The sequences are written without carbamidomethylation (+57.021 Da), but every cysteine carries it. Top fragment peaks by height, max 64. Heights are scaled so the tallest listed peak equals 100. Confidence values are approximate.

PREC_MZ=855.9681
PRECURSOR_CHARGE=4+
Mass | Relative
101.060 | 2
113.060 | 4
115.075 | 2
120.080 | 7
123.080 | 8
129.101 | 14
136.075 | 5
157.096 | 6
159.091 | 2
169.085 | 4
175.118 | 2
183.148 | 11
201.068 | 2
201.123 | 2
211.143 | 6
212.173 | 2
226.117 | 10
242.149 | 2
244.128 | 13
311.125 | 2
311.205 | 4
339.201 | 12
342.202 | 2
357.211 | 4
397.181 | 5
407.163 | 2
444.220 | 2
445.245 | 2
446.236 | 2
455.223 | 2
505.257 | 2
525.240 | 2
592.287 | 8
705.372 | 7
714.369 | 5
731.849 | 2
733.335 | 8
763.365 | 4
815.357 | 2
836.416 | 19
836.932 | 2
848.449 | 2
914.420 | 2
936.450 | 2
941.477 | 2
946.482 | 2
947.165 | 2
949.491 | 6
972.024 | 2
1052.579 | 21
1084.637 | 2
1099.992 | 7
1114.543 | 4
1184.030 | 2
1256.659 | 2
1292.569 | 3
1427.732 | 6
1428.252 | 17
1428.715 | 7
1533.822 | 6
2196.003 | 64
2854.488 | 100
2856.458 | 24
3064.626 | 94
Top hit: (carb)-ISLPLPTFSSLNLRETNLESLPLVDTHSKR - 0.35 / another sequence or form - 0.65
Peak labels: 175.118 y1, 1052.579 y9, 2854.488 y25, 3064.626 y27, 157.096 b1, 244.128 b2, 357.211 b3, 226.117 b2-H2O, 339.201 b3-H2O, 129.101 a1, 183.148 LP-CO internal, 201.123 SL internal, 211.143 LP internal, 120.080 imm(F)

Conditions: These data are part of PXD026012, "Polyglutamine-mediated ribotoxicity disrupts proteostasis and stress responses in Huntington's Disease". The study's record names Homo sapiens and Mus musculus. Recorded for this sample: method: HCD, Orbitrap MS/MS peak list (MaxQuant). Enzyme used for proteolysis: trypsin. Note that fragments of known charge are reported as if singly charged.